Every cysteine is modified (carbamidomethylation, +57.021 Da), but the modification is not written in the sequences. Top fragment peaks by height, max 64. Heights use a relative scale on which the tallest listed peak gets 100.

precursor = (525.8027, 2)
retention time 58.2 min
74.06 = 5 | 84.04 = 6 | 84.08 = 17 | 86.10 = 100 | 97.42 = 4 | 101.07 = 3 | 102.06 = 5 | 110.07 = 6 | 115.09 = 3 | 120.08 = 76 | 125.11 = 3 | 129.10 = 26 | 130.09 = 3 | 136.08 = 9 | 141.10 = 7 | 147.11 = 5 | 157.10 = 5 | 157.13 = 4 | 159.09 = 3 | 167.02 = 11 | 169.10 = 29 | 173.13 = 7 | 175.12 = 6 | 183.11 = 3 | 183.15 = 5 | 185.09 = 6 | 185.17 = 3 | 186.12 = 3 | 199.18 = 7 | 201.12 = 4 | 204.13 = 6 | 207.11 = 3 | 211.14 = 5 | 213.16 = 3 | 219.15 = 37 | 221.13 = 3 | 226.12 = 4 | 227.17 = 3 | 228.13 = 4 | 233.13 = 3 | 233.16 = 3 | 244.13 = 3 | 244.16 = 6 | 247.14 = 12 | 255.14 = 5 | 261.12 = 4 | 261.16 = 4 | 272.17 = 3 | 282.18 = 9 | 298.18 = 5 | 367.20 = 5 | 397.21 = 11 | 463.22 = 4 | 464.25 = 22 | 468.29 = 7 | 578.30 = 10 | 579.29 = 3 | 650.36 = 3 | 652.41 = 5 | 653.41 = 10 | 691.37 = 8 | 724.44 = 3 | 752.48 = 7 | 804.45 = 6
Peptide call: FVIINPYGK
Est. probability: 0.50
Not ruled out: FVILNPYGK (confidence 0.50)
Observed mass: 1049.591 Da
Annotation, assuming the first:
| m/z | ion |
|---|---|
| 147.11 | y1 |
| 204.13 | y2 |
| 367.20 | y3 |
| 464.25 | y4 |
| 578.30 | y5 |
| 691.37 | y6 |
| 804.45 | y7 |
| 247.14 | b2 |
| 129.10 | y1-H2O |
| 130.09 | y1-NH3 |
| 186.12 | y2-H2O |
| 219.15 | a2 |
| 185.17 | int(VI-CO) |
| 199.18 | int(II-CO) |
| 213.16 | int(VI) |
| 227.17 | int(II) |
| 228.13 | int(IN) |
| 233.13 | int(PY-CO) |
| 261.12 | int(PY) |
| 84.08 | imm. K-NH3 |
| 86.10 | imm. L/I |
| 120.08 | imm. F |
| 136.08 | imm. Y |

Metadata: Enzymatic digestion was performed using trypsin. Setup: Q Exactive, HCD.